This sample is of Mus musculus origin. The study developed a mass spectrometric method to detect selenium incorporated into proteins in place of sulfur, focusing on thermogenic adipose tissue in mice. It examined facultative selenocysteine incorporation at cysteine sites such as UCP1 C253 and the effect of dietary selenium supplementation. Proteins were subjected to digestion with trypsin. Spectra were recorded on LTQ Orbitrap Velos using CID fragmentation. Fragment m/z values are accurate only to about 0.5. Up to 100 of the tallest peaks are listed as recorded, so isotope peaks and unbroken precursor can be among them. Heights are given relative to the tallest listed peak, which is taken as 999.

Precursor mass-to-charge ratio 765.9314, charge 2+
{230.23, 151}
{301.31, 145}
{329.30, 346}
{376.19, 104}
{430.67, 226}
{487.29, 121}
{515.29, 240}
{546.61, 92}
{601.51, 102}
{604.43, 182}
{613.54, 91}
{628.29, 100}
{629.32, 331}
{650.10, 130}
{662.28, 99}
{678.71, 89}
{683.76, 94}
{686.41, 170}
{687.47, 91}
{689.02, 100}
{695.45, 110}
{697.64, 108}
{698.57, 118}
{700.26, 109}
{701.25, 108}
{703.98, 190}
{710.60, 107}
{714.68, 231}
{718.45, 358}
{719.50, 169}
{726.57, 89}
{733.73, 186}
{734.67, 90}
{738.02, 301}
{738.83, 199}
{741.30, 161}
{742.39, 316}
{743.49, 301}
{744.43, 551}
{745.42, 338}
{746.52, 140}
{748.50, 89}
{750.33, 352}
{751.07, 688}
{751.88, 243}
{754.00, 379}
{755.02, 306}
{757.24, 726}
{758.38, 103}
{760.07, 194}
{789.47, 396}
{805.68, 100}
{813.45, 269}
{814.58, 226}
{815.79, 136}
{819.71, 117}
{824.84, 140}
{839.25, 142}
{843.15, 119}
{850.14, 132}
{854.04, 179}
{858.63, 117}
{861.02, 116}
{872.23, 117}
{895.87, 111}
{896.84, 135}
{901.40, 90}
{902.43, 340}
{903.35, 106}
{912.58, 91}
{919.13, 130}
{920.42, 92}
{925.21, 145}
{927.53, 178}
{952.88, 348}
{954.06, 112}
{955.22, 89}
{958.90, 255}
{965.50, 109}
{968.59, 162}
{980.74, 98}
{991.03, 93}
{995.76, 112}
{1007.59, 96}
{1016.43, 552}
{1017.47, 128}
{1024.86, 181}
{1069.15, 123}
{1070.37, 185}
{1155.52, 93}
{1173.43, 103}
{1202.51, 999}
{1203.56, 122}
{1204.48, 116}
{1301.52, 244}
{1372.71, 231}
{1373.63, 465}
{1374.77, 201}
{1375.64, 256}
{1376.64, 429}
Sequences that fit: {"(tmt)-VWNLANC(nem)K(tmt)": "99%"}
Chemical formula: C64[13C]8H113N15[15N]2O17S
Calculated monoisotopic mass: 1529.8430 Da
Error: +3.4 ppm
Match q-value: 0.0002
Precursor neutral mass: 1529.848 Da
Ion assignments:
376.19: y_1
604.43: y_2
718.45: y_3
789.47: y_4
902.43: y_5
1016.43: y_6
1202.51: y_7
329.30: b_1
515.29: b_2
629.32: b_3
742.39: b_4
813.45: b_5
927.53: b_6
1155.52: b_7
700.26: y_3-H2O
301.31: a_1
487.29: a_2
757.24: p-H2O++
719.50: y_3 M+1
903.35: y_5 M+1
1017.47: y_6 M+1
1203.56: y_7 M+1